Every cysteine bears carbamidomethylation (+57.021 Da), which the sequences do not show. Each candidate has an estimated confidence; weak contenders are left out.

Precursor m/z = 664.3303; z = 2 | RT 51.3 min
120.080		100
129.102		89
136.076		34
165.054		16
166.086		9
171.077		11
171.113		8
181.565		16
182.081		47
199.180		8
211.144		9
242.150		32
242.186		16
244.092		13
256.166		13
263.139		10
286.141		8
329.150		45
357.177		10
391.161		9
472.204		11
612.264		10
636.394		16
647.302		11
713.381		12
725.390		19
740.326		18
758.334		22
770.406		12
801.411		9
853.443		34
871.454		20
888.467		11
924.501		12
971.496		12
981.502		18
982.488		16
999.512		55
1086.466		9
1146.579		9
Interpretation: KLPSTGEGTQFY [99%]
Explained intensity: 56% | Protein: Heme oxygenase 2 (HMOX2, P30519) | Residues: 176-187 | Species: Homo sapiens | Order not shown by the fragments: K1-L2, P3-E7
Ions assigned:
- 120.080: imm F
- 136.076: imm Y
- 182.081: y1
- 211.144: LP internal
- 242.186: b2
- 244.092: GEG internal
- 286.141: PST internal
- 329.150: y2
- 472.204: PSTGE internal
- 713.381: b7
- 770.406: b8
- 853.443: b9-H2O
- 871.454: b9
- 981.502: b10-H2O
- 982.488: b10-NH3
- 999.512: b10
- 1086.466: y10
- 1146.579: b11

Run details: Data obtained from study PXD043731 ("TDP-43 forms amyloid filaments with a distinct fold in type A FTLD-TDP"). Species: Homo sapiens. Protease for the digest: chymotrypsin. Fragmentation: HCD; instrument: Orbitrap Eclipse.